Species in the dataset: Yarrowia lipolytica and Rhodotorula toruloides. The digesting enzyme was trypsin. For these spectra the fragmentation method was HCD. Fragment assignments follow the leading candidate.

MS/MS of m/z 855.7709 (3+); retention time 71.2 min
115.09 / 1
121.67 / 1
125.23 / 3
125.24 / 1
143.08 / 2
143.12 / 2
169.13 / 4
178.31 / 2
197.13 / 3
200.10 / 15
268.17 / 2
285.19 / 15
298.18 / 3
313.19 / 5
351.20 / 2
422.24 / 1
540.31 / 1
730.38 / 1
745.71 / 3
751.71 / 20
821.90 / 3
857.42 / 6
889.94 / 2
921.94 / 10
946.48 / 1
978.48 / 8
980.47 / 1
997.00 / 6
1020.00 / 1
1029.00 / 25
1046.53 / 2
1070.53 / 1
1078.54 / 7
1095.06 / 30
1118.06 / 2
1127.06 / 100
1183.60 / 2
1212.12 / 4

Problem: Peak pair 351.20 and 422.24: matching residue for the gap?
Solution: The difference is 71.04, which corresponds to alanine (A), residue mass 71.04.

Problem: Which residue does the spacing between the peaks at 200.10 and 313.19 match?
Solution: The gap amounts to 113.09; the matching residue is leucine or isoleucine (L/I) at residue mass 113.08.

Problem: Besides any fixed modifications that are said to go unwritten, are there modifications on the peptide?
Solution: Yes, it bears oxidation on M17.

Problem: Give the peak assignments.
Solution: a2 = 115.09 | b2 = 143.08 | int PV-CO = 169.13 | int PV = 197.13 | b3 = 200.10 | y5(2+) = 268.17 | a4 = 285.19 | int PVT = 298.18 | b4 = 313.19 | y3 = 351.20 | y4 = 422.24 | int PVTLE = 540.31 | y14(2+) = 821.90 | y15(2+) = 857.42 | y16-CH4SO(2+) = 889.94 | y16(2+) = 921.94 | y17-CH4SO(2+) = 946.48 | y17(2+) = 978.48 | y18-CH4SO(2+) = 997.00 | y18-H2O(2+) = 1020.00 | y18(2+) = 1029.00 | y19-CH4SO(2+) = 1046.53 | y9 = 1070.53 | y19(2+) = 1078.54 | y20-CH4SO(2+) = 1095.06 | y20-H2O(2+) = 1118.06 | y20(2+) = 1127.06 | y21(2+) = 1183.60 | y22(2+) = 1212.12

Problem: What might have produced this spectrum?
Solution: AAGLPVTLEATEEGRPM(ox)YQLAGFK - 99%

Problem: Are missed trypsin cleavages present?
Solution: Zero.

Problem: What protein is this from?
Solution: Acyl-CoA N-acyltransferase (FGENESH: predicted gene_3.32, A0A0K3CAZ7, Rhodotorula toruloides), residues 353 to 376 (shared; other genes: 4).

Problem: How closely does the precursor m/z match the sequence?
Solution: The mass error is -1.4 ppm, as the calculated m/z is 855.7721.